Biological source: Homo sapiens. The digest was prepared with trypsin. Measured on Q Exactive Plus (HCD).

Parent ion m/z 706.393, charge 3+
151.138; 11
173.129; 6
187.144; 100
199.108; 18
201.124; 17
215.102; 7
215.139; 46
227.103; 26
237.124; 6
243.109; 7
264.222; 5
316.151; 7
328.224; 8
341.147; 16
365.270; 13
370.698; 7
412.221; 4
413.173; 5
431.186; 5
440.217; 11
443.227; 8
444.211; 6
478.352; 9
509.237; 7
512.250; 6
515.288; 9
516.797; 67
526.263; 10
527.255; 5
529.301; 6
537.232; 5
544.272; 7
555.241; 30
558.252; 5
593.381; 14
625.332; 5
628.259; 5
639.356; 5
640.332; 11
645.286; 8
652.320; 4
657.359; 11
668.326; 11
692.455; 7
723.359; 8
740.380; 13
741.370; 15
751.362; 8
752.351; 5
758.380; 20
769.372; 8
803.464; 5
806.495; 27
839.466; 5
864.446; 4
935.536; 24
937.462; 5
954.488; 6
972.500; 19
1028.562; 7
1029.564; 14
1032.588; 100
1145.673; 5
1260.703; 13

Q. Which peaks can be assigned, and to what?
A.
a2 187.14
y9 1032.59
y9(2+) 516.80
b2 215.14
int(PENVD) 555.24
y7 806.50
int(PE) 227.10
y8 935.54
b9 972.50
int(PE-CO) 199.11
int(LS) 201.12
int(PEN) 341.15
y5 593.38
y3 365.27
y11 1260.70
b6-NH3 640.33
int(PENV) 440.22
y1 151.14
int(PENVDI) 668.33
b6 657.36
y4 478.35
b3 328.22
int(LSNQ) 443.23
int(VD) 215.10
int(NQ) 243.11
y6 692.46
int(TVD) 316.15
int(LS-CO) 173.13
int(QTVD) 444.21
b9-H2O 954.49
b5 529.30
b8-H2O 839.47
y2 264.22
int(SNQT) 431.19
y10 1145.67

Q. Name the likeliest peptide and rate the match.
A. TILSNQTVDIPENVDITLK(+4)
How sure: 99%
Close rivals: none